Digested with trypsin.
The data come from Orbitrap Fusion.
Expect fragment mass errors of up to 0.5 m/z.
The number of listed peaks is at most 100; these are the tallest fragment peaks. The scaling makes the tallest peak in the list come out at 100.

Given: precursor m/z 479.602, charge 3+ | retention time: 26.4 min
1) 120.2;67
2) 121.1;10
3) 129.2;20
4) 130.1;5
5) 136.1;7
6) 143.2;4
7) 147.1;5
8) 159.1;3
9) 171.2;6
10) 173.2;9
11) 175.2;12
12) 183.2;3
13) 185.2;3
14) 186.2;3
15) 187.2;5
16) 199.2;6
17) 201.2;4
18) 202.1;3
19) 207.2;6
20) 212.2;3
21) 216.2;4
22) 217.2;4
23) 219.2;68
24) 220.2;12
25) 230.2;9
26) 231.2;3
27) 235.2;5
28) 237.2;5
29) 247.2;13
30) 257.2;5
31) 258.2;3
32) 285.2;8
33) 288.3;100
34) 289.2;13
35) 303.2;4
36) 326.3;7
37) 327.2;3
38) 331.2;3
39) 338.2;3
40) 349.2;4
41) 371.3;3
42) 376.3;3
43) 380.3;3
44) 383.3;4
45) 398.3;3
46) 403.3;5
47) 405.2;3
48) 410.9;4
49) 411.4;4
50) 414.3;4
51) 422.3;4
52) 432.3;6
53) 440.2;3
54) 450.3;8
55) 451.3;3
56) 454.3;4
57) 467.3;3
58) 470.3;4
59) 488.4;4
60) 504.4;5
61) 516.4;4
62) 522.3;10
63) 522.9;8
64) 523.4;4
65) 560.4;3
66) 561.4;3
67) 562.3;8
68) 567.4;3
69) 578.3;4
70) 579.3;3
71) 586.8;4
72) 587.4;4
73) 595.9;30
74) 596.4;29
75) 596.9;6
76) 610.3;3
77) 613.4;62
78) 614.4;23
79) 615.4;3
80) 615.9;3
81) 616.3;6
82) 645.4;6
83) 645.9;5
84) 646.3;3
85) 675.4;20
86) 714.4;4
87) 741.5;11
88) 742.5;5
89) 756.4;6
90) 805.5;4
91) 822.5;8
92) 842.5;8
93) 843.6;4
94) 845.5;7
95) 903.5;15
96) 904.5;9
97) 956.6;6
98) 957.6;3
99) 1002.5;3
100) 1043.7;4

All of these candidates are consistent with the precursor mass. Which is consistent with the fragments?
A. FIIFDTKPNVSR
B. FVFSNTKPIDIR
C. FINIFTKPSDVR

Chosen: B (FVFSNTKPIDIR). Number of matched b and y ions: 2 for A, 16 for B and 4 for C.

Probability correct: 0.99
What each peak is:
288.3,y2
219.2,a2
120.2,immonium F
613.4,y5
595.9,y10(2+)
614.4,y5 13C
903.5,b8-18
247.2,b2
175.2,y1
741.5,y6
522.3,y9(2+)
230.2,b2-17
904.5,b8-18 13C
842.5,y7
645.4,y11(2+)
956.6,y8
742.5,y6 13C
403.3,y3
578.3,b5-17
1043.7,y9
843.6,y7 13C
516.4,y4
957.6,y8 13C
371.3,y6(2+)
376.3,b3-18